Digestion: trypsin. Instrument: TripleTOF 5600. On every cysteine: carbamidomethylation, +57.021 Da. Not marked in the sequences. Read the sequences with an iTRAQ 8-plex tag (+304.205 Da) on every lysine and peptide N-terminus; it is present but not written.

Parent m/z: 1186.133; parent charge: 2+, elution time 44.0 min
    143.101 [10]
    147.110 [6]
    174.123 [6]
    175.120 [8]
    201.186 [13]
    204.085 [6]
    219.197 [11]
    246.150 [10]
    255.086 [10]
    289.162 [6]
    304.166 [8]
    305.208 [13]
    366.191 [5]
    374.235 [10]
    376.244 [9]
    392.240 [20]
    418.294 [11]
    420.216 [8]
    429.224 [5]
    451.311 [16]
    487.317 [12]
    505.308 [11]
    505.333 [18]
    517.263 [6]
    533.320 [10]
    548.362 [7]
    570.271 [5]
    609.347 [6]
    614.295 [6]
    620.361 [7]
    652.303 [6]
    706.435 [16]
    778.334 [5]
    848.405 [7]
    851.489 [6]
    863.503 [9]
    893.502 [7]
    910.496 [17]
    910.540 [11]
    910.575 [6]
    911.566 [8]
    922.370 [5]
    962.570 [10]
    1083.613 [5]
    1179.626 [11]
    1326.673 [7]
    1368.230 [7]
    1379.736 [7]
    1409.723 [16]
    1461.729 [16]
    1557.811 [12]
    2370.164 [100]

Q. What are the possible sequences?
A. SLPFNVTEGPDGFPLIHAR
Assignment confidence: high

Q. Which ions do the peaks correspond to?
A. y(1) (175.120), y(2) (246.150), cleaved tag (305.208), y(3)-NH3 (366.191), b(1) (392.240), b(2)-H2O (487.317), b(2) (505.333), y(6) (706.435), b(5) (863.503), y(8)-NH3 (893.502), y(8) (910.540), b(6) (962.570), y(11) (1179.626), y(13) (1409.723), b(11) (1461.729)

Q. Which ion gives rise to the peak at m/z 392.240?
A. Identity of m/z 392.240: b(1) - the first residue (S), charge 1+.